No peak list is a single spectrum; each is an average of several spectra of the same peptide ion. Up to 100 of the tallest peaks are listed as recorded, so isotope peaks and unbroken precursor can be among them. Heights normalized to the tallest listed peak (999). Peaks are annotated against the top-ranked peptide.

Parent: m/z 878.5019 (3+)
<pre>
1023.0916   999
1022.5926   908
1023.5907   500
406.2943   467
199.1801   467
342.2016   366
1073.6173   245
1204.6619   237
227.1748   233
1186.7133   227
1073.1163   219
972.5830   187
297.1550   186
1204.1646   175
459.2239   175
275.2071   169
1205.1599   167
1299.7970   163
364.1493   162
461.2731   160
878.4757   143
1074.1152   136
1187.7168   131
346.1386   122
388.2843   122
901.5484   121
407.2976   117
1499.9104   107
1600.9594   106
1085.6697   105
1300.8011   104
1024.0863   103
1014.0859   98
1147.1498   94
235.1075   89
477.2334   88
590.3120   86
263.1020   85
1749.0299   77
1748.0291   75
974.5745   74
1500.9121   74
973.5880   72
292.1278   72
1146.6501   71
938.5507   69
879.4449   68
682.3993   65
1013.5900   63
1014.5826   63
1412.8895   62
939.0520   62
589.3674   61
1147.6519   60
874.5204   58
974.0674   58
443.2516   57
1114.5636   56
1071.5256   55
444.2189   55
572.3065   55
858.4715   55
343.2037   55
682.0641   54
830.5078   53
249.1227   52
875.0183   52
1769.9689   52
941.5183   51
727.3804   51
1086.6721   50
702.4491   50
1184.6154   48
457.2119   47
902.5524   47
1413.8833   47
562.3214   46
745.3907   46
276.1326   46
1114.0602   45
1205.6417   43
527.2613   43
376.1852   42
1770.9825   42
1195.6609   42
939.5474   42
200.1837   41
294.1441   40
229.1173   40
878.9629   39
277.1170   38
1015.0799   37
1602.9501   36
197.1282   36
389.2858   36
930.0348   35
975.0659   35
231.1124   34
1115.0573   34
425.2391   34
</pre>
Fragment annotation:
y2 +KK 275.2071
y4 +AD 461.2731
y5 +K 589.3674
y6 +L 702.4491
y7 +Q 830.5078
y8 +A 901.5484
y9 +A 972.5830
y10 +L 1085.6697
y11 +T 1186.7133
y12 +L 1299.7970
y13 +L 1412.8895
y14 +S 1499.9104
y15 +T 1600.9594
y16 +F 1748.0291
y16++ 874.5204
y17++ +Q 938.5507
y18++ +A 974.0674
y19++ +P 1022.5926
y20++ +T 1073.1163
y21++ +F 1146.6501
y22++ +D 1204.1646
b2 +LL 227.1748
b3 +D 342.2016
b5 +FT 590.3120
y17-NH3++ 930.0348
y19-H2O++ 1013.5900
y19-NH3++ 1014.0859
b5-H2O 572.3065
a2 199.1801
a5 562.3214
int(LD) 229.1173
int(FT-H2O) 231.1124
int(DF-CO) 235.1075
int(FT) 249.1227
int(DF) 263.1020
int(QF) 276.1326
int(PAQ) 297.1550
int(DFT-H2O) 346.1386
int(DFT) 364.1493
int(LDF) 376.1852
int(PAQF) 444.2189
int(LDFT) 477.2334
a2 iso1 200.1837
b3 iso1 343.2037
y16++ iso1 875.0183
y8 iso1 902.5524
y17++ iso1 939.0520
y17++ iso2 939.5474
y9 iso1 973.5880
y18++ iso1 974.5745
y18++ iso2 975.0659
y19-NH3++ iso1 1014.5826
y19-NH3++ iso2 1015.0799
y19++ iso1 1023.0916
y19++ iso2 1023.5907
y19++ iso3 1024.0863
y20++ iso1 1073.6173
y20++ iso2 1074.1152
y10 iso1 1086.6721
y21++ iso1 1147.1498
y21++ iso2 1147.6519
y11 iso1 1187.7168
y22++ iso1 1204.6619
y22++ iso2 1205.1599
y22++ iso3 1205.6417
y12 iso1 1300.8011
y13 iso1 1413.8833
y14 iso1 1500.9121
y16 iso1 1749.0299
Peptide: LLDFTPAQFTSLLTLAAQLKADKK, probability 99%
PTMs: none | Theoretical neutral mass: 2632.4840 Da | Intensity explained: 80% | Backbone bonds with an ion: 20 of 23 | Source protein: Ornithine carbamoyltransferase subunit F (argF, P06960) | Protein's organism: Escherichia coli

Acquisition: The biological source of the sample is Escherichia coli. The peptide ions were fragmented by HCD.